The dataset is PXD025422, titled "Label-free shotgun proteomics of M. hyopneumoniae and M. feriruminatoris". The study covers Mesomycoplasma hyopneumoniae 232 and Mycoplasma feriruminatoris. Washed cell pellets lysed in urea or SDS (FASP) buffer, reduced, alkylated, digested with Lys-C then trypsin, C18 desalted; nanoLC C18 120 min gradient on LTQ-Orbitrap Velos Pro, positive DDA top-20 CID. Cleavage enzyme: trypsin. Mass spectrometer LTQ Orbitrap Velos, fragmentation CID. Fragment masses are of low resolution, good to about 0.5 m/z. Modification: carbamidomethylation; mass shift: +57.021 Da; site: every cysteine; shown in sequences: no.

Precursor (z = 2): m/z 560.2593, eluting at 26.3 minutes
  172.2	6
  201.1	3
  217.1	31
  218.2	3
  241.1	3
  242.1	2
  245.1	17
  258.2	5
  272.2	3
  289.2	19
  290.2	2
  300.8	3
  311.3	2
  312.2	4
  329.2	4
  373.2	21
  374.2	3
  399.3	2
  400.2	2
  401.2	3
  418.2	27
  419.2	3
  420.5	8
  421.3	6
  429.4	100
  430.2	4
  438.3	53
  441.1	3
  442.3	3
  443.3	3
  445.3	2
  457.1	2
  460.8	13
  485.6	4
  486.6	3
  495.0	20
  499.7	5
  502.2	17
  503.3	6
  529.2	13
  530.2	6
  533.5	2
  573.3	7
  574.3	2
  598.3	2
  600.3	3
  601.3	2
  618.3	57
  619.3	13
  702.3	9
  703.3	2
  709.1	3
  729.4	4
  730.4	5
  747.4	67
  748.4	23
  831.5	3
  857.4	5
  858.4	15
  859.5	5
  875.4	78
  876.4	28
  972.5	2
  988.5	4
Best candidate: MIQEAEENR
Probability correct: 99%
Mods: none | Calculated monoisotopic mass: 1118.5026 Da | Precursor error: +1.3 ppm | Intensity explained: 83% | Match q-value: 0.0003 | Organism: Mesomycoplasma hyopneumoniae | Residues the ladder does not order: N8-R9
Peaks accounted for: 289.2 -> y2; 418.2 -> y3; 618.3 -> y5; 747.4 -> y6; 875.4 -> y7; 438.3 -> y7^2; 988.5 -> y8; 495.0 -> y8^2; 245.1 -> b2; 373.2 -> b3; 502.2 -> b4; 573.3 -> b5; 702.3 -> b6; 831.5 -> b7; 272.2 -> y2-NH3; 401.2 -> y3-NH3; 600.3 -> y5-H2O; 729.4 -> y6-H2O; 730.4 -> y6-NH3; 857.4 -> y7-H2O; 858.4 -> y7-NH3; 429.4 -> y7-H2O^2; 217.1 -> a2; 419.2 -> y3 M+1; 503.3 -> b4 M+1; 574.3 -> b5 M+1; 619.3 -> y5 M+1; 703.3 -> b6 M+1; 748.4 -> y6 M+1; 859.5 -> y7-NH3 M+1; 876.4 -> y7 M+1